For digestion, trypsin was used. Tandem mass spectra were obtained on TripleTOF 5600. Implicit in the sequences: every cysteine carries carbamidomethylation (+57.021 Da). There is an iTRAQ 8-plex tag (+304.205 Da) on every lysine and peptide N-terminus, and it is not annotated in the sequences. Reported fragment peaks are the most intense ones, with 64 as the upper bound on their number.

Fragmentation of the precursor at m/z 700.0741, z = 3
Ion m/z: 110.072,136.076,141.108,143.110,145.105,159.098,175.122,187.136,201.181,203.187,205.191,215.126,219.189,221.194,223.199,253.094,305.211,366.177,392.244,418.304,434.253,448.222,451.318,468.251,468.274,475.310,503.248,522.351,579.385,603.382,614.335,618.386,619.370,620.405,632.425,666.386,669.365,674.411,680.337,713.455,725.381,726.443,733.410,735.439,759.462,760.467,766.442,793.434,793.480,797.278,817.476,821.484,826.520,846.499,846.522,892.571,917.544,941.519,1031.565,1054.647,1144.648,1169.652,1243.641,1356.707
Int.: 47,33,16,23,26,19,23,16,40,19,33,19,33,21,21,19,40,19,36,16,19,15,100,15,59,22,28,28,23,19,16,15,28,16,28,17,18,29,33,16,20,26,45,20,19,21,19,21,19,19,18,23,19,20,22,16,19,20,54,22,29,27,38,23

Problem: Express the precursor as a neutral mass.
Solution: That works out to 2097.200 Da: (m/z − 1.00728) × 3.

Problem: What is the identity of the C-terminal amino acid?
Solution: Lysine, K.

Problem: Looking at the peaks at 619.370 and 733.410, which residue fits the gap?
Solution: Between the peaks lies a gap of 114.040, matching asparagine (N), for which the residue mass is 114.043.

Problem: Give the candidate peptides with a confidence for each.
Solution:
- SVQNLANLVEFGAK (0.99)

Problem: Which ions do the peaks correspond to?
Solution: cleaved tag (305.211) | b1 (392.244) | y1 (451.318) | y2 (522.351) | y3 (579.385) | b3 (619.370) | y10-H2O++ (674.411) | y4 (726.443) | b4 (733.410) | b5 (846.499) | b6 (917.544) | b7 (1031.565) | b8 (1144.648)

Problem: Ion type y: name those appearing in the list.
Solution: y1, y2, y3 and y4.

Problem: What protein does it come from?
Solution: RAS p21 protein activator 1 (RASA1, A0ABI7YJ54), residues 928 to 941.